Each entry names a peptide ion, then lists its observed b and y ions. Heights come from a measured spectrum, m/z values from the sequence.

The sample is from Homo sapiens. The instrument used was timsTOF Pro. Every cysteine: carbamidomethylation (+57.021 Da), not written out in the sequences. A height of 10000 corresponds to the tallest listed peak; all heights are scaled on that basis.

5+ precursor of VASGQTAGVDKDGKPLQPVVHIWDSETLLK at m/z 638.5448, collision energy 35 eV
260.20 4417 y2
373.28 8701 y3
544.27 6235 b6
615.31 1688 b7
621.33 7012 y10++
670.86 8184 y11++
690.40 9741 y6
768.92 5972 y13++
771.40 6362 b9
805.43 10000 y7
832.95 9868 y14++
889.50 4155 y15++
938.02 4546 y16++
991.51 7793 y8
1104.59 9092 y9

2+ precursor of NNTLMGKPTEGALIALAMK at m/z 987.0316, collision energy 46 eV
229.09 6230 b2
278.15 4473 y2
330.14 7104 b3
349.19 2983 y3
443.22 10000 b4
462.27 2368 y4
533.31 3420 y5
574.27 6143 b5
631.29 6753 b6
646.40 3420 y6
759.38 4036 b7
759.48 5703 y7
856.43 965 b8
887.54 3948 y9
1016.58 1842 y10
1086.52 2106 b10
1143.55 2106 b11
1214.58 2544 b12
1214.68 4561 y12
1327.67 3596 b13
1399.80 2106 y14
1530.84 877 y15

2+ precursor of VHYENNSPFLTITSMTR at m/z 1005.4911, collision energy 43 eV
237.13 6743 b2
276.17 6743 y2
400.20 9326 b3
407.21 3708 y3
494.24 5396 y4
529.24 10000 b4
595.29 5845 y5
643.28 1236 b5
708.37 4719 y6
757.33 6182 b6
809.42 5283 y7
844.36 7866 b7
922.50 2585 y8
1166.62 3372 y10
1201.56 1236 b10
1253.66 2472 y11
1302.61 1349 b11
1481.74 1236 y13
1610.78 1349 y14

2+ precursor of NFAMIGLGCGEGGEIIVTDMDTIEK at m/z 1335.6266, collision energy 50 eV
262.12 10000 b2
276.16 6484 y2
333.16 5273 b3
389.24 5493 y3
464.20 9121 b4
490.29 1099 y4
577.28 8901 b5
605.31 3296 y5
634.30 7363 b6
736.35 2637 y6
747.39 7251 b7
804.41 2637 b8
851.38 6484 y7
952.43 8462 y8
964.44 4504 b9
1051.50 4285 y9
1150.50 2966 b11
1164.58 4614 y10
1207.52 1538 b12
1264.54 1099 b13
1277.67 2966 y11
1393.59 2856 b14
1406.71 2747 y12
1506.67 5166 b15
1520.75 3296 y14
1619.76 3076 b16

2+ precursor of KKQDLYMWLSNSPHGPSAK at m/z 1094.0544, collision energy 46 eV
257.20 2361 b2
385.26 1410 b3
402.23 918 y4
459.26 1606 y5
500.28 2622 b4
613.37 393 b5
693.37 754 y7
776.43 2886 b6
780.40 1082 y8
894.44 393 y9
907.47 1377 b7
981.47 721 y10
1093.55 1541 b8
1094.56 10000 y11
1206.63 2656 b9
1280.64 1147 y12
1687.83 1344 y15

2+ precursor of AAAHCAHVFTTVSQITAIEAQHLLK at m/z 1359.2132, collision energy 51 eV
510.34 2966 y4
511.21 3516 b5
582.25 2197 b6
709.44 1318 y6
719.30 1208 b7
838.48 1099 y7
951.56 4175 y8
1266.60 2417 b12
1353.64 10000 b13

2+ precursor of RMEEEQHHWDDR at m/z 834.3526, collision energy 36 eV
290.15 3013 y2
591.25 1370 y4
728.31 6440 y5
865.37 4109 y6
993.43 3425 y7
1122.47 10000 y8
1493.59 3152 b11

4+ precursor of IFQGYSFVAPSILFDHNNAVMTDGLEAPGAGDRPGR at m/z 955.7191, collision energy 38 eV
261.16 7803 b2
389.22 6592 b3
441.73 4285 y9++
446.24 3516 b4
477.25 4395 y10++
609.30 2747 b5
626.82 5933 y13++
843.40 2856 b7
953.49 4614 y10
999.48 4614 y20++
1125.52 5605 y22++
1176.58 1428 b21++
1199.05 2527 y23++
1255.60 10000 y24++
1404.18 6045 y27++
1439.70 7583 y28++

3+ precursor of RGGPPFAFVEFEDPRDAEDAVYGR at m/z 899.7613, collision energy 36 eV
565.31 3103 y5
603.31 3596 b11++
624.80 10000 y11++
683.36 3645 b7
820.37 2661 y14++
880.42 4482 y8
909.43 2413 b16++
995.44 2957 y9
1066.99 3743 b19++
1152.04 1871 b21++
1242.58 1871 y22++
1449.68 1823 b13

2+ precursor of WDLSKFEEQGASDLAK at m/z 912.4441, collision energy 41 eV
415.20 7471 b3
446.26 1326 y4
502.23 3494 b4
533.29 1205 y5
604.33 5542 y6
630.32 10000 b5
777.39 5303 b6
789.41 1205 y8
906.44 5420 b7
918.45 1205 y9
1035.48 3252 b8
1047.50 1205 y10
1194.56 5420 y11
1220.56 2529 b10